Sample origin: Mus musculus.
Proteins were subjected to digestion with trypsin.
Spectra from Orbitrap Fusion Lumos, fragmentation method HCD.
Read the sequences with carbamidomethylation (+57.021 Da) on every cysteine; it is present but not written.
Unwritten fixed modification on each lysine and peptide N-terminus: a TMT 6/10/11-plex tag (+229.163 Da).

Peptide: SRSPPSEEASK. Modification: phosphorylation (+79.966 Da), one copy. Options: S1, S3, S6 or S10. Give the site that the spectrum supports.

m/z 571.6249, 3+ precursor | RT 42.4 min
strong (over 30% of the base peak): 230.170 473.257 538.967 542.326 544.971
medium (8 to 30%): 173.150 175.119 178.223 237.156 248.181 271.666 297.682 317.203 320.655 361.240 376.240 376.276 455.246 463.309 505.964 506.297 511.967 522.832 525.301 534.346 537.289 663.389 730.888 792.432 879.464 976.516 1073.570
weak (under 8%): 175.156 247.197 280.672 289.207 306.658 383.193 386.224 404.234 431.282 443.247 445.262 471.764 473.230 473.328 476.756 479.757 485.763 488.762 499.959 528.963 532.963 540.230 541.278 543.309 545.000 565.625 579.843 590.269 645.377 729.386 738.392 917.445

S3 bears the modification, and the peptide is SRS[Phospho]PPSEEASK. The site that agrees with b2 2+ at 237.156 and b1 at 317.203 is S3 and not S1. On the basis of y8 2+ at 537.289, y7 at 976.516 and y8 at 1073.570, the site that fits is S3, not S6. With the modification on S3 there is a fit to y2 at 463.309, y3 at 534.346 and y8 2+ at 537.289; with it on S10 there is not.

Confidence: 99%
Assigned peaks:
y1	376.276
y2	463.309
y3	534.346
y4	663.389
y5	792.432
y6	879.464
y7	976.516
y7 2+	488.762
y8	1073.570
y8 2+	537.289
b1	317.203
b2 2+	237.156
b3 2+	320.655
b8 2+	590.269
y4-H2O	645.377
y7-H2O 2+	479.757
b3-H3PO4	542.326
b3-H3PO4 2+	271.666
b7-H3PO4 2+	476.756
b8-H3PO4 2+	541.278
a1	289.207
p-H3PO4 3+	538.967
p-H2O 3+	565.625
internal-PPSEE	540.230
intact tag	230.170